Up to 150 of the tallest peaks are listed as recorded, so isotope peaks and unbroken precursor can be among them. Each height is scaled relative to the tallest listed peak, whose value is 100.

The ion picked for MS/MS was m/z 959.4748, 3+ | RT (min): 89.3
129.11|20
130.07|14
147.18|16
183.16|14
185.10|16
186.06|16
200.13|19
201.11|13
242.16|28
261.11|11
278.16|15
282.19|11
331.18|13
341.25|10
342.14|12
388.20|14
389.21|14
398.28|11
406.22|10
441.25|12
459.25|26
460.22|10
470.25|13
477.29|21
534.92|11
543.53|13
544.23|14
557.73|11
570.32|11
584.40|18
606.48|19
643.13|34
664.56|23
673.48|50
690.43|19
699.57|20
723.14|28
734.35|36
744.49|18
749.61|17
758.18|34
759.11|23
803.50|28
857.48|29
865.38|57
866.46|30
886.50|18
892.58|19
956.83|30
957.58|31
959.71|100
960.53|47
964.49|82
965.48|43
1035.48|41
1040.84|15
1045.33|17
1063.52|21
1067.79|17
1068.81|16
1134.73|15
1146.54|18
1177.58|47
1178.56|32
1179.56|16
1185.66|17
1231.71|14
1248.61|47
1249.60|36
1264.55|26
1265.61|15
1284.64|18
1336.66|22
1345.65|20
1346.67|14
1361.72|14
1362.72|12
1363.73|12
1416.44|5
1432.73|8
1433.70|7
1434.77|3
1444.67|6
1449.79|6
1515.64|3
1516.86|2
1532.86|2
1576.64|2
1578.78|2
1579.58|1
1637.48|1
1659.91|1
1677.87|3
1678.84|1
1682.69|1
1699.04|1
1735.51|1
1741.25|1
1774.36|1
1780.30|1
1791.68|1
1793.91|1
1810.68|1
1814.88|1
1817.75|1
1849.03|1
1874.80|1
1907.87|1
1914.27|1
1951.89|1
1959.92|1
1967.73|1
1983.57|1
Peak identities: y1-H2O 129.11 | y1 147.18 | b2-NH3 183.16 | b2 200.13 | y2-NH3 261.11 | y2 278.16 | b4 388.20 | y3 406.22 | y4-H2O 459.25 | y4 477.29 | b12 2+ 673.48 | b13 2+ 723.14 | y6 734.35 | b7 744.49 | b14-H2O 2+ 749.61 | b14 2+ 758.18 | b8 857.48 | y7 865.38 | y7 13C 866.46 | b18 2+ 956.83 | y8 964.49 | y8 13C 965.48 | y9 1063.52 | y10 1177.58 | y10 13C 1178.56 | y11 1248.61 | y11 13C 1249.60 | b12 1345.65 | b12 13C 1346.67 | y12 1361.72 | y12 13C 1362.72 | y13 1432.73 | y13 13C 1433.70 | b13 1444.67 | b14 1515.64
Assignment: AQTSKDLLEEDDVALANVVMQEAQMK
Estimated confidence: firm, 99%
PTMs: none; Bonds covered: 17 of 25; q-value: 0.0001; Source protein: Condensin-2 complex subunit D3 (Ncapd3, Q6ZQK0); Species: Mus musculus; Measured neutral mass: 2875.403 Da

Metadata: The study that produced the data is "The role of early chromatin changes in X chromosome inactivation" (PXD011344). The sample analysed here came from Mus musculus. Sample conditions: strain: TX1072 female embryonic stem cell line or derived clone; material: embryonic stem cell nuclear extract; extract: anti-FLAG immunoprecipitation, on-bead digest. For digestion, trypsin was used. Instrument used: Orbitrap Fusion. Fragmentation used: HCD. Fragments were measured at unit resolution, so match them within 0.5 m/z.